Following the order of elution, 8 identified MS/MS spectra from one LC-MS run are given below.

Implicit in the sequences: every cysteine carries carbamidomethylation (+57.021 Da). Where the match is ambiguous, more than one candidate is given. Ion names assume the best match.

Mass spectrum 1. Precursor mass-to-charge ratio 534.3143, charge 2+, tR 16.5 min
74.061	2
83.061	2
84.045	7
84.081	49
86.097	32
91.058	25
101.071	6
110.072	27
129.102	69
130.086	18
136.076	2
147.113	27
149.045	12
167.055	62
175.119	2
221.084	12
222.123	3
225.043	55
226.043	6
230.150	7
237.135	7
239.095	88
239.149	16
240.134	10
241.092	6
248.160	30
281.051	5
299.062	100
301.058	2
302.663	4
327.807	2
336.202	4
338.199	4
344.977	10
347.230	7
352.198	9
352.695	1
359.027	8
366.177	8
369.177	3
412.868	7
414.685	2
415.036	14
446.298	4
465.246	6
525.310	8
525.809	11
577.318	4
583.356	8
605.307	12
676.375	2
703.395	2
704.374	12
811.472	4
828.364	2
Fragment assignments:
74.061	Imm-T
84.045	Imm-E-H2O
84.081	Imm-K-NH3
101.071	a1
110.072	Imm-H
129.102	y1-H2O
130.086	y1-NH3
147.113	y1
230.150	y2-H2O
239.149	b2-H2O
240.134	b2-NH3
248.160	y2
302.663	b5-H2O(2+)
336.202	internal-VHV
347.230	y3
352.198	b6-H2O(2+)
366.177	internal-EVH
369.177	b3-NH3
446.298	y4
465.246	internal-EVHV
525.310	prec-H2O(2+)
583.356	y5
605.307	b5-NH3
703.395	b6-H2O
704.374	b6-NH3
811.472	y7
Best match: QKEVHVVTK
How sure: 99%

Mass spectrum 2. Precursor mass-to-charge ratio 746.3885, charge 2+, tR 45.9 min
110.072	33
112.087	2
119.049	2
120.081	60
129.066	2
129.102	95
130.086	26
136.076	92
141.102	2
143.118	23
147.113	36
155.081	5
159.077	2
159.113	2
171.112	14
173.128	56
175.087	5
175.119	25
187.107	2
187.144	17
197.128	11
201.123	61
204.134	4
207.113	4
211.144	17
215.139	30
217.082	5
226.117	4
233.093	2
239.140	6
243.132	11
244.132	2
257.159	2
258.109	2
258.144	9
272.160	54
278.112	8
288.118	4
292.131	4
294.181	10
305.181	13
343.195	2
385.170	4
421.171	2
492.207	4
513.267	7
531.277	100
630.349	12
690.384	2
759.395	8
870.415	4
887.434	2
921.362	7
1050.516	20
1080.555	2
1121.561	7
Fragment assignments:
129.102	y1-H2O
130.086	y1-NH3
136.076	Imm-Y
143.118	internal-AV-CO
147.113	y1
159.077	internal-GT
171.112	internal-AV
173.128	a2
197.128	internal-VP
201.123	b2
258.109	internal-QE
272.160	b3
288.118	internal-EGT
292.131	internal-YQ
305.181	y3
385.170	internal-PEGT
421.171	internal-YQE
492.207	internal-AYQE
513.267	y5-H2O
531.277	y5
630.349	y6
759.395	y7
870.415	y8-NH3
887.434	y8
1050.516	y9
1121.561	y10
Best match: SLAVAYQEVPEGTK
How sure: 99%

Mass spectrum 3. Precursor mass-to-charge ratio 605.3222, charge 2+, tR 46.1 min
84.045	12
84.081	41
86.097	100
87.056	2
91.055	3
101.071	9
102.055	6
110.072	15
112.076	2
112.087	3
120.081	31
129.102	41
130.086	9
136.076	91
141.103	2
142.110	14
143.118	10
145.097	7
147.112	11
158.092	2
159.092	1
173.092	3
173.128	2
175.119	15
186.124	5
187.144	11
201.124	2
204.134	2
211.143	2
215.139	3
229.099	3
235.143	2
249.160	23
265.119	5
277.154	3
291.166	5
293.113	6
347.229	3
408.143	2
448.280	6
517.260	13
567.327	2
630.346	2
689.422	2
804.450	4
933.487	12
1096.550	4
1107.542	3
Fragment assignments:
84.045	Imm-E-H2O
84.081	Imm-K-NH3
86.097	Imm-L/I
101.071	Imm-Q
102.055	Imm-E
129.102	y1-H2O
130.086	y1-NH3
136.076	Imm-Y
147.112	y1
173.128	internal-SL-CO
201.124	internal-SL
249.160	a2
265.119	internal-YE-CO
277.154	b2
293.113	internal-YE
347.229	y3
408.143	internal-YED
448.280	y4
689.422	y6
804.450	y7
933.487	y8
1096.550	y9
Best match: IYEDIQTSLK
How sure: 99%

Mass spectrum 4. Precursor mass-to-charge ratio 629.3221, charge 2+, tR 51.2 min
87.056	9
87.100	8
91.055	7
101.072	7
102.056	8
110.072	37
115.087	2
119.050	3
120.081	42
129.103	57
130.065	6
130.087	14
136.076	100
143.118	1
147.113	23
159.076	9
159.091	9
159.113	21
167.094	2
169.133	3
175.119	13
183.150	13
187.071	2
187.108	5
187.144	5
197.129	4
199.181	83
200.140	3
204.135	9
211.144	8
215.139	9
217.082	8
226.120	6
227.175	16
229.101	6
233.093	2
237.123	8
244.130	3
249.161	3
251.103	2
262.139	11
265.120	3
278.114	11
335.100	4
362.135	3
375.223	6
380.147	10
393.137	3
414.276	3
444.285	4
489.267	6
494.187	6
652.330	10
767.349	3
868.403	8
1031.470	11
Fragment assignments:
87.056	Imm-N
129.103	y1-H2O
130.087	y1-NH3
136.076	Imm-Y
147.113	y1
199.181	a2
217.082	internal-TD
227.175	b2
237.123	internal-YT-CO
244.130	y2-H2O
262.139	y2
265.120	internal-YT
278.114	internal-YN
362.135	internal-YTD-H2O
375.223	y3
380.147	internal-YTD
393.137	internal-DYN
489.267	y4
494.187	internal-TDYN
652.330	y5
767.349	y6
868.403	y7
1031.470	y8
Best match: LIYTDYNIDK
How sure: 99%

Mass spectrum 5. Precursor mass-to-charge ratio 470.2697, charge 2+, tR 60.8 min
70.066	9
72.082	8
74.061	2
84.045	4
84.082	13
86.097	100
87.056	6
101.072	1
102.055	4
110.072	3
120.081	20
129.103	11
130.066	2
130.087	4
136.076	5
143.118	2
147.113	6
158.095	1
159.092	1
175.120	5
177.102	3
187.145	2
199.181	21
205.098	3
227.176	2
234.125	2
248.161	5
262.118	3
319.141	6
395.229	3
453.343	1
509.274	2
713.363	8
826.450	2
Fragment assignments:
74.061	Imm-T
84.082	Imm-K-NH3
86.097	Imm-L/I
87.056	Imm-N
120.081	Imm-F
129.103	y1-H2O
130.087	y1-NH3
147.113	y1
177.102	internal-GF-CO
199.181	a2
205.098	internal-GF
227.176	b2
234.125	internal-FN-CO
248.161	y2
262.118	internal-FN
319.141	internal-GFN
395.229	y3
509.274	y4
713.363	y6
826.450	y7
Best match: LLGFNFTK
How sure: 99%

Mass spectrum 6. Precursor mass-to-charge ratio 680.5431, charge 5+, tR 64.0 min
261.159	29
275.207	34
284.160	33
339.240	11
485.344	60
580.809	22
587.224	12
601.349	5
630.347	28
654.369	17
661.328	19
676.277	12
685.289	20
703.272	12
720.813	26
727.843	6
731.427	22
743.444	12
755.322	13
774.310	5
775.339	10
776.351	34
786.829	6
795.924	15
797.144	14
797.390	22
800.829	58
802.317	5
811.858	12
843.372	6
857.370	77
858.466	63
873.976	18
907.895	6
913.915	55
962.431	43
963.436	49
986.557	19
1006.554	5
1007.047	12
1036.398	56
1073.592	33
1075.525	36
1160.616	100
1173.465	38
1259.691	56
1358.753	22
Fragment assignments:
275.207	y2
284.160	b3-H2O
339.240	internal-PIK
485.344	y4
580.809	y10(2+)
630.347	y11(2+)
654.369	internal-PVACLL
685.289	b12-H2O(2+)
743.444	y6
858.466	y7
907.895	b16(2+)
986.557	y8
1006.554	y18(2+)
1007.047	y18(2+) isotope
1073.592	y9
1160.616	y10
1259.691	y11
1358.753	y12
Best match: TLSFSDHEAFDHPVACLLVVSSKDEEPIKK
How sure: 90%

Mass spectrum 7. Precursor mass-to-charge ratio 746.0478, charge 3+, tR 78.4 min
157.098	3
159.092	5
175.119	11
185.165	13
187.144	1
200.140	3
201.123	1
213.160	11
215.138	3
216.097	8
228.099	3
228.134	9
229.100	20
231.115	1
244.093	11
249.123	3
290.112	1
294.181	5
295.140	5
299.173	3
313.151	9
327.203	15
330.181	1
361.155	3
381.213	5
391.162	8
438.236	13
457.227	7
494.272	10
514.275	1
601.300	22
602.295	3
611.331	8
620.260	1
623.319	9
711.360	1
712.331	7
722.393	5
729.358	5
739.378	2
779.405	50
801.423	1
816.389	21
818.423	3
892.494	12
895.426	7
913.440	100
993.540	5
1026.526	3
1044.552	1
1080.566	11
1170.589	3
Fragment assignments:
185.165	a2
200.140	internal-LN-CO
201.123	internal-SI
213.160	b2
216.097	internal-SQ
228.134	internal-LN
231.115	internal-FT-H2O
249.123	internal-FT
294.181	y2
295.140	internal-PSQ-H2O
299.173	internal-NLA
313.151	internal-PSQ
327.203	b3
381.213	y3
438.236	y4
457.227	y8(2+)
601.300	y5
712.331	y6-NH3
729.358	y6
801.423	b8-NH3
816.389	y7
895.426	y8-H2O
913.440	y8
1026.526	y9
1170.589	y11
Best match: VLNLAGSYFTGSIPSQYGSFK
How sure: 99%

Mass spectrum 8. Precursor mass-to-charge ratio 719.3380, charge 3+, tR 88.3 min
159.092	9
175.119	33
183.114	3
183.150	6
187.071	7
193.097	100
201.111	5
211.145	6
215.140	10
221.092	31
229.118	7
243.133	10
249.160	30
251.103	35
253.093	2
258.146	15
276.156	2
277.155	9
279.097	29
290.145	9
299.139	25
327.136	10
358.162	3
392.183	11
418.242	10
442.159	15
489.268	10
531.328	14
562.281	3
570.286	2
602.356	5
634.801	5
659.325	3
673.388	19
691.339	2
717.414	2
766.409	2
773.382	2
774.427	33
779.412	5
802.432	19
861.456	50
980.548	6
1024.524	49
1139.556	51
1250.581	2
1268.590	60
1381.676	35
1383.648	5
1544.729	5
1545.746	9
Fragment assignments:
159.092	Imm-W
175.119	y1
193.097	a2
201.111	y3-NH3(2+)
215.140	internal-LE-CO
221.092	b2
229.118	internal-LD
243.133	internal-LE
249.160	internal-YL-CO
251.103	internal-YS
277.155	internal-YL
279.097	internal-DY
290.145	y2
299.139	internal-YY-CO
327.136	internal-YY
358.162	internal-LED
392.183	internal-YLD
418.242	y3
442.159	internal-DYY
531.328	y4
570.286	y9(2+)
634.801	y10(2+)
691.339	y11(2+)
717.414	y5
774.427	y6
861.456	y7
1024.524	y8
1139.556	y9
1250.581	y10-H2O
1268.590	y10
1381.676	y11
1544.729	y12
Best match: GYLDYYLEDYSGWLKDR
How sure: 99%

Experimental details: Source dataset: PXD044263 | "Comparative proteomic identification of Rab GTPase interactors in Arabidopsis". The sample is from Arabidopsis thaliana. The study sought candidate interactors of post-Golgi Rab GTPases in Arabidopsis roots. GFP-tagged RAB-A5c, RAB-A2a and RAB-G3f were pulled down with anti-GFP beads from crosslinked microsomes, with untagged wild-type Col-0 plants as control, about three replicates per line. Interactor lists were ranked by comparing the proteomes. Recorded for this sample: strain: Col-0; material: roots; treatment: naphthyl acetic acid; dose: 5 µM; time: 3 days after treatment (17 days growth); medium: 0.3x Murashige and Skoog, 1% sucrose, liquid; extract: anti-GFP co-immunoprecipitation of crosslinked microsomes. Digestion protease: trypsin. The measurements were made on Q Exactive.